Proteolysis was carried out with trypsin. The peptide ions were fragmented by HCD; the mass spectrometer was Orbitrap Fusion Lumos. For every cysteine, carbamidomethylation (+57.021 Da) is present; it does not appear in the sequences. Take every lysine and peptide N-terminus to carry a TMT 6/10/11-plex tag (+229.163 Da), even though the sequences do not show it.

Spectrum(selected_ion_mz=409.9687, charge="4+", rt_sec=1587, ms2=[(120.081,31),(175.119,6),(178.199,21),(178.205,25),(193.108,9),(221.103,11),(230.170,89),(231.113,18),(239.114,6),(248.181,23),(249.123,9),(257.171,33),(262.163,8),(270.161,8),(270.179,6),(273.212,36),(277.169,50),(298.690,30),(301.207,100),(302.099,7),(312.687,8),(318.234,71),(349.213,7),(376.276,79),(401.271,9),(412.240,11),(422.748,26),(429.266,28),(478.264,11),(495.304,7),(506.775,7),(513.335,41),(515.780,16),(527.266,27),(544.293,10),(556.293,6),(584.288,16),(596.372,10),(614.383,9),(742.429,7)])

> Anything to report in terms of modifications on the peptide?
Yes, it carries oxidation on M7.

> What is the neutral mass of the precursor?
The expression (m/z − 1.00728) × 4 evaluates to 1635.846 Da.

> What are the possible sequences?
AQNGEFM[Oxidation]THK
Estimated confidence: 0.98

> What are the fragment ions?
120.081 = Imm-F, 221.103 = TH-18 internal, 230.170 = tag ion, 239.114 = TH internal, 257.171 = y2^2, 273.212 = a1, 298.690 = y3-18^2, 301.207 = b1, 376.276 = y1, 401.271 = a2, 412.240 = b2-17, 429.266 = b2, 513.335 = y2, 596.372 = y3-18, 614.383 = y3